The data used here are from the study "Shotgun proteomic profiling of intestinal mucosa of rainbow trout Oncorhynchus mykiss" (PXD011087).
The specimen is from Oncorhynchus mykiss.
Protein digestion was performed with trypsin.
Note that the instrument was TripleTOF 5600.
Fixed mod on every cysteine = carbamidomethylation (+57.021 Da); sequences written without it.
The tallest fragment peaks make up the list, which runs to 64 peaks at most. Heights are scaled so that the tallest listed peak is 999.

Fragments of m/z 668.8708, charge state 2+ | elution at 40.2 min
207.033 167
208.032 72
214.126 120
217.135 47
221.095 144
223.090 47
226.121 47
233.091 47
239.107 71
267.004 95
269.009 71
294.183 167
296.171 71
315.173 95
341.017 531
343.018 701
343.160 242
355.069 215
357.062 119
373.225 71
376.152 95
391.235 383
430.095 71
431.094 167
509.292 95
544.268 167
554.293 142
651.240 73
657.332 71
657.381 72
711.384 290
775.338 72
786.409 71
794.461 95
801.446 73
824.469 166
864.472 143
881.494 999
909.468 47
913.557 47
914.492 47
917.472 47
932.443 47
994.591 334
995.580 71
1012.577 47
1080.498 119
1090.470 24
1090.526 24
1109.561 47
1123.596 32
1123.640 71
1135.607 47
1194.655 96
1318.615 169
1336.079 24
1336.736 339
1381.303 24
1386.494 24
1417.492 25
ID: AAAEIGINATHLR
Confidence: 99%
Calculated mass: 1335.7259 Da | Bonds covered: 5 of 12 | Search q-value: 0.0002 | Observed mass: 1335.727 Da
Labelled peaks:
881.494 y8
1336.736 parent
994.591 y9
711.384 y6
343.160 b4
824.469 y7
864.472 y8-NH3
1194.655 y11